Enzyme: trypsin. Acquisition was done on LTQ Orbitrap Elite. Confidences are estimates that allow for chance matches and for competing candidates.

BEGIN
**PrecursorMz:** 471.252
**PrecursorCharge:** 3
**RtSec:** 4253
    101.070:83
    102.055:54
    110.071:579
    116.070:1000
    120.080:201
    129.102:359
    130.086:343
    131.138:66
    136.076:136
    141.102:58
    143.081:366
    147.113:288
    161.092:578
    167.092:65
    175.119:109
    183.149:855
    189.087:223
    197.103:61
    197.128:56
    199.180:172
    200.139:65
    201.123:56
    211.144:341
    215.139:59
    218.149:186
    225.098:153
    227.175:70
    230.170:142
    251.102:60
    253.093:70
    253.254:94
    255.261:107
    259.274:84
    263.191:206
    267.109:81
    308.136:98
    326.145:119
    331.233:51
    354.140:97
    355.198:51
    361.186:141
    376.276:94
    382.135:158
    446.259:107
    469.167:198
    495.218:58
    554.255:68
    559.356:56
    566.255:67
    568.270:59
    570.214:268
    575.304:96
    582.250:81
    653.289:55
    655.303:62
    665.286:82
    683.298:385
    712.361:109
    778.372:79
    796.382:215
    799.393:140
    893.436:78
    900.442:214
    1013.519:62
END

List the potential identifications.
STPLLTSHEDLAK
Confidence: 0.99
Runners-up: n/a

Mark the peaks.
immonium E 102.055 | immonium H 110.071 | y1-H2O 129.102 | y1-NH3 130.086 | y1 147.113 | a2 161.092 | b2 189.087 | y2-H2O 200.139 | y2-NH3 201.123 | y2 218.149 | int. TSH-H2O 308.136 | int. TSH 326.145 | y3 331.233 | int. SHE 354.140 | int. HED 382.135 | y4 446.259 | int. SHED 469.167 | int. HEDL 495.218 | y5 575.304 | y6 712.361 | y7 799.393 | y8 900.442 | y9 1013.519

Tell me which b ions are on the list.
b2.